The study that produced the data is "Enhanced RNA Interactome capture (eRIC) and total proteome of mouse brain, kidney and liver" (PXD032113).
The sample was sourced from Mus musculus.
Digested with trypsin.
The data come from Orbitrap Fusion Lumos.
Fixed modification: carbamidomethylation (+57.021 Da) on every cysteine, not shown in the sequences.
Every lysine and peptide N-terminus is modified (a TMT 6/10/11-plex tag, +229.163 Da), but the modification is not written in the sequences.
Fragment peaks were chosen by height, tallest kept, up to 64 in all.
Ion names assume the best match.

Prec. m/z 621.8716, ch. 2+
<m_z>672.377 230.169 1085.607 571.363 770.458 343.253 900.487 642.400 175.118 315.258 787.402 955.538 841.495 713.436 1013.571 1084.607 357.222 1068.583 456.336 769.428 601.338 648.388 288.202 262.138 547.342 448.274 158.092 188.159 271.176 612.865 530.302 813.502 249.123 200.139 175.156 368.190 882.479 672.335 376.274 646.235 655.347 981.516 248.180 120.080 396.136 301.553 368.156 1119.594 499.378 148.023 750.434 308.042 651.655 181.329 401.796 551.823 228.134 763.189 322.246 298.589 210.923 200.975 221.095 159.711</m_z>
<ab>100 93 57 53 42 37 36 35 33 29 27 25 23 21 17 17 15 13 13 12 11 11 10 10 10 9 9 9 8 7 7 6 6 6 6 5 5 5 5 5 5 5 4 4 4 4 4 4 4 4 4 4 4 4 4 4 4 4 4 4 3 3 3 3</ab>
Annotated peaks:
y7: 672.377
tag ion: 230.169
b3: 571.363
b6: 770.458
b1: 343.253
y9: 900.487
b4: 642.400
y1: 175.118
a1: 315.258
y8: 787.402
b8: 955.538
b7: 841.495
b5: 713.436
b2: 456.336
y6: 601.338
y2: 288.202
y1-NH3: 158.092
y2-NH3: 271.176
precursor-H2O^2: 612.865
y5: 530.302
a7: 813.502
int. NL-CO: 200.139
y9-H2O: 882.479
y7-NH3: 655.347
int. NL: 228.134
Best candidate: LLDAAGANLR
Confidence: 99%
Modified residues: only the fixed ones
Elemental formula: C51[13C]4H96N15[15N]O16
Monoisotopic mass: 1241.7295 Da
Error: -0.7 ppm
Cleavages seen: 9 of 9
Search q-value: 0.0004
Organism: Mus musculus
Precursor neutral mass: 1241.729 Da